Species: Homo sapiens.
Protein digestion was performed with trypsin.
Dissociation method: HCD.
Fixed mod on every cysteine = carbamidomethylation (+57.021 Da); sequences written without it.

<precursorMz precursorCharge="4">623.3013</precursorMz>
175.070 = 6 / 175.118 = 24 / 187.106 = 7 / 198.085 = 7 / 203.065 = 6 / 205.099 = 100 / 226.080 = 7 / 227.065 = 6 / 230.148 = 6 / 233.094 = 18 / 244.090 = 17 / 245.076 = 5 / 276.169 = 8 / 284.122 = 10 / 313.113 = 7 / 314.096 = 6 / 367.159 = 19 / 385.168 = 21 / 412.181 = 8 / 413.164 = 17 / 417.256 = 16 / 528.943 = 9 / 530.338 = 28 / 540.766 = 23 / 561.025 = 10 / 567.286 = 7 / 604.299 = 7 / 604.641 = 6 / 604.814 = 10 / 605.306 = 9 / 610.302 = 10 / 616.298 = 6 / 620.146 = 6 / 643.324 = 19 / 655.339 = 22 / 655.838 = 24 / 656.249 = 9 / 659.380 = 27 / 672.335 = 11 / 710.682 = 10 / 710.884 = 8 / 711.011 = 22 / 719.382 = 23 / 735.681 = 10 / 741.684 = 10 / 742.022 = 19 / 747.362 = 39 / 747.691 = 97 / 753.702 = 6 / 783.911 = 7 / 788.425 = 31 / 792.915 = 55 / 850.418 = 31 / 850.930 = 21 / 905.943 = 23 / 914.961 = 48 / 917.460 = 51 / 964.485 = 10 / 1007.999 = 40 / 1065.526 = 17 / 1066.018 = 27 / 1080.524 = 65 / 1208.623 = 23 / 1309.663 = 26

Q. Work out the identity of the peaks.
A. 175.118: y1 | 417.256: y3 | 530.338: y4 | 659.380: y5 | 788.425: y6 | 917.460: y7 | 1080.524: y8 | 540.766: y8^2 | 1208.623: y9 | 604.814: y9^2 | 1309.663: y10 | 655.339: y10^2 | 719.382: y11^2 | 792.915: y12^2 | 528.943: y12^3 | 567.286: y13^3 | 914.961: y14^2 | 610.302: y14^3 | 964.485: y15^2 | 643.324: y15^3 | 1007.999: y16^2 | 672.335: y16^3 | 1065.526: y17^2 | 710.682: y17^3 | 233.094: b2 | 783.911: y12-H2O^2 | 905.943: y14-H2O^2 | 205.099: a2 | 175.070: internal-DS-CO | 187.106: internal-SV | 203.065: internal-DS | 227.065: internal-ED-H2O | 230.148: internal-KT | 244.090: internal-QD | 245.076: internal-ED | 276.169: internal-FK | 655.838: y10^2+i | 711.011: y17^3+i

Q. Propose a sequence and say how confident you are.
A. TMQDSVEDFKTKYEEEINKR (firm)

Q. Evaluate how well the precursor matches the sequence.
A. The deviation from the calculated m/z of 623.3009 is +0.7 ppm.